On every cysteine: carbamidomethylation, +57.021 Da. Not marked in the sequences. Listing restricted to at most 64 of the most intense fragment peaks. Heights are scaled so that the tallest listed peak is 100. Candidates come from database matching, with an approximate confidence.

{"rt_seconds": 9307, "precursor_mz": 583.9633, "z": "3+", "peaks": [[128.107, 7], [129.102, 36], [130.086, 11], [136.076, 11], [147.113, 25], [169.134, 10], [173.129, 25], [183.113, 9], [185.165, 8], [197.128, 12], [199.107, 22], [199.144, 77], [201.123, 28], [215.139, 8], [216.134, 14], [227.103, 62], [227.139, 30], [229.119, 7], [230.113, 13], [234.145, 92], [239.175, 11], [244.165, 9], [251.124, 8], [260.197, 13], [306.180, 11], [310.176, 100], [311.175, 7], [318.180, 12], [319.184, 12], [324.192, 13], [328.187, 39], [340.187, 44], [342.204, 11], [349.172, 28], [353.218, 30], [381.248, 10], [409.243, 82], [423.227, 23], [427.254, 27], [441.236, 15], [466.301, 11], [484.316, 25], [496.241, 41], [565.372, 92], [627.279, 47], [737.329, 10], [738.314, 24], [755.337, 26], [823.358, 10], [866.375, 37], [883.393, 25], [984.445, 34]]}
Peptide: (ac)-ALTVPELTQQMFDSK
Reliability: highly likely
Modified residues: acetylation on the N-terminus
Chemical formula: C77H124N18O26S
Calculated monoisotopic mass: 1748.8655 Da
Matched intensity: 76%
Bond coverage: 11 of 14
Neutral mass: 1748.868 Da
Residues the ladder does not order: A1-L2, P5-L7
Peaks accounted for:
ion	m/z
b3-H2O	310.176
y2	234.145
b4-H2O	409.243
a2	199.144
int. PE	227.103
y5	627.279
int. PEL	340.187
y4	496.241
b3	328.187
y7-NH3	866.375
y1-H2O	129.102
y8	984.445
b2	227.139
int. TV	201.123
y3	349.172
b4	427.254
y6	755.337
y7	883.393
int. TV-CO	173.129
y1	147.113
y6-NH3	738.314
int. PE-CO	199.107
int. PELT	441.236
y2-H2O	216.134
int. TQ	230.113
int. VP	197.128
y1-NH3	130.086
int. VP-CO	169.134
y6-H2O	737.329
int. TV-H2O	183.113
int. LT	215.139

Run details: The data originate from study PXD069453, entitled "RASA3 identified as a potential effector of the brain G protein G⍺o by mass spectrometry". In terms of species, the sample is from Mus musculus. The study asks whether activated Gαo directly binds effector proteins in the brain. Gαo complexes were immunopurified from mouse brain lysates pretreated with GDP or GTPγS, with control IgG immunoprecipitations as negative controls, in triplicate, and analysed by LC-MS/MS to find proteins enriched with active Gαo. Sample details: material: whole brain lysate immunoprecipitate; treatment: anti-Gαo IP, GTPγS; dose: 100 µM nucleotide; extract: gel plug in-gel tryptic digest. Proteins were subjected to digestion with trypsin. The instrument used was Q Exactive Plus.